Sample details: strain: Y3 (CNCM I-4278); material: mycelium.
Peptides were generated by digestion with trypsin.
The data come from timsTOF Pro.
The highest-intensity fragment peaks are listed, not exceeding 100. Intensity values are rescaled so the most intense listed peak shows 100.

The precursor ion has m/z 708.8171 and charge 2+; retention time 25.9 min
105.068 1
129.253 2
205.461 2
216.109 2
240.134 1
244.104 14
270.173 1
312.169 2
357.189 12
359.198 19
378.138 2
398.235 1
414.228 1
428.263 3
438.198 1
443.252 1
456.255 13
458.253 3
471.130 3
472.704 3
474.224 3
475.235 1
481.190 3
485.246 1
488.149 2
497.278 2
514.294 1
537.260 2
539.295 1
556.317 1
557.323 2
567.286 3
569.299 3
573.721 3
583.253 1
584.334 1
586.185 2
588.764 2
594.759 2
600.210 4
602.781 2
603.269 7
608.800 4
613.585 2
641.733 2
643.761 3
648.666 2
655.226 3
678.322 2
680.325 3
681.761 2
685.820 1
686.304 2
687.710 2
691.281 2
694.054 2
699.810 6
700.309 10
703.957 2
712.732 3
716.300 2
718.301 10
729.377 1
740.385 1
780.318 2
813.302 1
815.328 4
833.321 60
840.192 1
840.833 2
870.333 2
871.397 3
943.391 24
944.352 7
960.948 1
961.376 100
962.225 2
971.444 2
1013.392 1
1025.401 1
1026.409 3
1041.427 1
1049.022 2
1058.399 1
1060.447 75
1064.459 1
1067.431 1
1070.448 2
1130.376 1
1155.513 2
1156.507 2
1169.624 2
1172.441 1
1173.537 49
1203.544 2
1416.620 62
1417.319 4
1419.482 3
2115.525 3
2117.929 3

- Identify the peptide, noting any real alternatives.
  GWLVQDDEDPSR, 99%

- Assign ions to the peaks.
  216.109 = a2, 244.104 = b2, 357.189 = b3, 359.198 = y3, 428.263 = a4, 456.255 = b4, 474.224 = y4, 481.190 = y8++, 567.286 = b5-NH3, 603.269 = y5, 680.325 = y11++, 699.810 = precursor-H2O++, 700.309 = precursor-NH3++, 718.301 = y6, 815.328 = y7-H2O, 833.321 = y7, 943.391 = y8-H2O, 944.352 = y8-NH3, 961.376 = y8, 1041.427 = b9-NH3, 1060.447 = y9, 1155.513 = b10, 1156.507 = y10-NH3, 1173.537 = y10, 1416.620 = precursor

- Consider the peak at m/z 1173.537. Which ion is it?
  m/z 1173.537 is y10: the last 10 residues (LVQDDEDPSR), charge 1+.

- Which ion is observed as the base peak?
  It is y8 at m/z 961.376: the last 8 residues (QDDEDPSR), charge 1+.